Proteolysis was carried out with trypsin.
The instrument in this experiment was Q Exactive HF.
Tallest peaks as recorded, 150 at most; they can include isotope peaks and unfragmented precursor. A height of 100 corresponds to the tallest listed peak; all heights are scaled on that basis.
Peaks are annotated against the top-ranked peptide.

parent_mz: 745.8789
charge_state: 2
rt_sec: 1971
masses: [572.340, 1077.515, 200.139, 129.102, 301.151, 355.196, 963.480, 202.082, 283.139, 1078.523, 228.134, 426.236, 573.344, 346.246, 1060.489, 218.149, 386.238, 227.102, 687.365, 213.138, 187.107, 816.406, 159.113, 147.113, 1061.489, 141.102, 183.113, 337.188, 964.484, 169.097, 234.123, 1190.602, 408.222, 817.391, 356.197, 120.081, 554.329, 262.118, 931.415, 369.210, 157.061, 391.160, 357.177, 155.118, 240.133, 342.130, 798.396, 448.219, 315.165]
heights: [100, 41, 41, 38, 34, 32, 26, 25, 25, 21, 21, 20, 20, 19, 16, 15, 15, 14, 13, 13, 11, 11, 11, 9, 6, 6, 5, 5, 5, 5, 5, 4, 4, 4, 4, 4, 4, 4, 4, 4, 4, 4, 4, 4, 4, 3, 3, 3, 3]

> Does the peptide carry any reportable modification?
No reportable modification.

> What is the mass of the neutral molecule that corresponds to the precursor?
1489.743 Da, found by subtracting 1.00728 from the m/z and multiplying the difference by 2.

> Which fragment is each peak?
mz,ion
147.113,y_1 +K
218.149,y_2 +A
346.246,y_3 +K
572.340,y_5 +PE
687.365,y_6 +D
816.406,y_7 +E
963.480,y_8 +F
1077.515,y_9 +N
1190.602,y_10 +I
187.107,b_2 +VS
301.151,b_3 +N
129.102,y_1-H2O
200.139,y_2-H2O
554.329,y_5-H2O
798.396,y_7-H2O
1060.489,y_9-NH3
169.097,b_2-H2O
283.139,b_3-H2O
159.113,a_2
202.082,internal SN
227.102,internal PE
228.134,internal NI
234.123,internal NF-CO
262.118,internal NF
315.165,internal SNI
337.188,internal PEK-H2O
342.130,internal EDP
355.196,internal PEK
391.160,internal NFE
426.236,internal PEKA
120.081,imm(F)
356.197,internal PEK isotope
573.344,y_5 isotope
964.484,y_8 isotope
1061.489,y_9-NH3 isotope
1078.523,y_9 isotope

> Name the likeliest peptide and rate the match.
VSNINFEDPEKAK
Confidence in the match: confident, 99%

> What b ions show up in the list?
b2 and b3.

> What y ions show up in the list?
y1, y2, y3, y5, y6, y7, y8, y9 and y10.

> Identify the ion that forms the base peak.
Ion: y_5. m/z: 572.340. Corresponds to the last 5 residues (PEKAK), charge 1+.